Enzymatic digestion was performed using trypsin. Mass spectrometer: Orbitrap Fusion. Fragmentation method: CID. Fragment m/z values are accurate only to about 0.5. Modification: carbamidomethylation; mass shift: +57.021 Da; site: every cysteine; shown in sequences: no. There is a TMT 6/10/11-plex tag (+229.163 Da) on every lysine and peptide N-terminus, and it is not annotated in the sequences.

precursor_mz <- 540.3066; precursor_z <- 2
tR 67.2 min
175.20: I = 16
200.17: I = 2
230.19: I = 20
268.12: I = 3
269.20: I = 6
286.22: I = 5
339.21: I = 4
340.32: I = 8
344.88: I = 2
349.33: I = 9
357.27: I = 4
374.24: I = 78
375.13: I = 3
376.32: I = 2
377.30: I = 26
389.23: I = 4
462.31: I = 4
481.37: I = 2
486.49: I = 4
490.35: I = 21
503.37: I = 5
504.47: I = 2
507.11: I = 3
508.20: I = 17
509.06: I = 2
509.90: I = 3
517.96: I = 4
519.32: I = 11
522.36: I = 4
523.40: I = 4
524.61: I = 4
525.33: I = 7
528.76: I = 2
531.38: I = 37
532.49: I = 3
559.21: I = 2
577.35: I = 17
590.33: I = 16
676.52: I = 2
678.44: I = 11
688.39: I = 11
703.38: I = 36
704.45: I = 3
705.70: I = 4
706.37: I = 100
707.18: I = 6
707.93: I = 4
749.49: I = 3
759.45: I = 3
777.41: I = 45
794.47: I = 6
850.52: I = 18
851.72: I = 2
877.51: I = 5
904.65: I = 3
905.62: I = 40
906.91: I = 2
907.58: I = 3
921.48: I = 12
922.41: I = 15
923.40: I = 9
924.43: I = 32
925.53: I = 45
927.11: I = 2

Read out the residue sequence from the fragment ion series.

Taking the precursor at m/z 540.3066 with its charge of 2+, we get a neutral mass of 1078.599 Da.

y series from the C-terminal end, starting value H2O + H+ (19.018):
y1 175.20: +156.18 = R
y3 374.24: +199.04 = possibly A + Q (order not shown)
y4 503.37: +129.13 = E
y5 590.33: +86.96 = S
y6 703.38: +113.05 = L/I
Whole peptide (MH+) minus the last y ion: 376.23 = F with the terminal +229.16

b series | from N-terminus | start H+ (1.007):
b1 377.30: +376.29 = F with the terminal +229.16
b2 490.35: +113.05 = L/I
b3 577.35: +87.00 = S
b4 706.37: +129.02 = E
b5 777.41: +71.04 = A
b6 905.62: +128.21 = Q
Remaining mass between the last b ion and MH+ - H2O: 155.98 = R

FLSEAQR matches; calculated mass 1078.597 Da. The masses do not tell L from I, so that choice is not read from the ladders.

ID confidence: 0.99
Assignments:
175.20  y1
374.24  y3
503.37  y4
590.33  y5
703.38  y6
377.30  b1
490.35  b2
577.35  b3
706.37  b4
777.41  b5
905.62  b6
286.22  y2-NH3
357.27  y3-NH3
688.39  b4-H2O
759.45  b5-H2O
349.33  a1
462.31  a2
678.44  a4
749.49  a5
877.51  a6
531.38  precursor-H2O^2
375.13  y3+i
504.47  y4+i
704.45  y6+i
707.18  b4+i